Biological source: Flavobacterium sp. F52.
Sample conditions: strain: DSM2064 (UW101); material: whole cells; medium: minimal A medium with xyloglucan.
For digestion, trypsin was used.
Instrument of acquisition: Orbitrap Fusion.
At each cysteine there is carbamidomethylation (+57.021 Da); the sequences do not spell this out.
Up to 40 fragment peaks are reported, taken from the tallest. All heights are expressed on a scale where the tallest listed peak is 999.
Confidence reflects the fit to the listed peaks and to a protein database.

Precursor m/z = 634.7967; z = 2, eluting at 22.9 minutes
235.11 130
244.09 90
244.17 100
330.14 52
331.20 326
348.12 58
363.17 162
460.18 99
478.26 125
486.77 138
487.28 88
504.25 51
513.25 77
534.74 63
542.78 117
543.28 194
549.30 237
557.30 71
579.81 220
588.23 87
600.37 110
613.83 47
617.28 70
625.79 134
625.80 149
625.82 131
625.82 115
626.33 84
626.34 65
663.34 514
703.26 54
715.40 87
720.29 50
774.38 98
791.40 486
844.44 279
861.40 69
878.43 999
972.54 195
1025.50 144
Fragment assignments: 244.17 -> y2, 331.20 -> y3, 478.26 -> y4, 549.30 -> y5, 663.34 -> y6, 791.40 -> y7, 878.43 -> y8, 1025.50 -> y9, 513.25 -> y9^2, 244.09 -> b3, 720.29 -> b7, 774.38 -> y7-NH3, 861.40 -> y8-NH3, 504.25 -> y9-H2O^2, 460.18 -> b5-H2O, 588.23 -> b6-H2O, 703.26 -> b7-NH3, 625.79 -> parent-H2O^2, 330.14 -> internal-SQN, 363.17 -> internal-FSQ
Candidates:
#1 AGDFSQNAFSPK [near certain]
Modifications: none; Theoretical neutral mass: 1267.5833 Da; Explained intensity: 62%; Precursor neutral mass: 1267.579 Da